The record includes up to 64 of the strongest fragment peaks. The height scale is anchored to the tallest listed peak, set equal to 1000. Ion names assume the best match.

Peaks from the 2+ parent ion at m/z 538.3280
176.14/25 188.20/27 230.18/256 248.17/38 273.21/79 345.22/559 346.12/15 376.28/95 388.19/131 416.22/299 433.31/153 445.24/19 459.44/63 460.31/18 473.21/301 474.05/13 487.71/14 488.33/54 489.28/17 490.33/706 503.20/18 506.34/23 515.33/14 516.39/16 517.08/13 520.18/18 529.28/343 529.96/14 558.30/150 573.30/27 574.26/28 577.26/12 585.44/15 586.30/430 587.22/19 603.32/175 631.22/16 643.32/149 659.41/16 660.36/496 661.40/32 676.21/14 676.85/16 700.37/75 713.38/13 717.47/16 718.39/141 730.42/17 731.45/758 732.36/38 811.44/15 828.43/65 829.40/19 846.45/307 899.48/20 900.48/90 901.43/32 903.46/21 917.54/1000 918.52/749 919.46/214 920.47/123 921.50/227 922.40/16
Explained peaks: 731.45 -> y6, 490.33 -> y3, 345.22 -> b1, 660.36 -> y5, 586.30 -> b4, 529.28 -> prec-H2O(2+), 473.21 -> b3, 416.22 -> b2, 603.32 -> y4, 433.31 -> y2, 558.30 -> a4, 643.32 -> b5, 388.19 -> a2, 376.28 -> y1, 700.37 -> b6, 732.36 -> y6+i, 661.40 -> y5+i, 587.22 -> b4+i, 474.05 -> b3+i
Leading candidate: [+229.1629]-DAGLGGK[+229.1629]
Estimated confidence: confident, 99%
Runners-up: nothing close
Modifications: a TMT 6/10/11-plex tag on the N-terminus and a TMT 6/10/11-plex tag on K7
Theoretical neutral mass: 1074.6439 Da
Error: -2.3 ppm
Explained intensity: 55%
Bond coverage: 6 of 6
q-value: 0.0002
Protein: Sterol-4-alpha-carboxylate 3-dehydrogenase, decarboxylating (Nsdhl, Q5PPL3)
Measured neutral mass: 1074.641 Da
Order not fixed by the main ion series: none

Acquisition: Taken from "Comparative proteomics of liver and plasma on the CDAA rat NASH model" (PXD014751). The sample was sourced from Rattus norvegicus. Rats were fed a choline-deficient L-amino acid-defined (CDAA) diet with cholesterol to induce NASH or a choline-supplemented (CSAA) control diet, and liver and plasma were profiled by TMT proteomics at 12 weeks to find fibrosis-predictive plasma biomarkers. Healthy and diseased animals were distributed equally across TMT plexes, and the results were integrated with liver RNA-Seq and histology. Experimental condition: strain: Han Wistar (RjHan:WI); time: 12 weeks on diet; diet: CDAA and CSAA animals mixed in one TMT plex. Enzyme: trypsin. The measurements used Orbitrap Fusion Lumos as the mass spectrometer and CID for fragmentation. The fragment scans are low resolution (about ±0.5 m/z).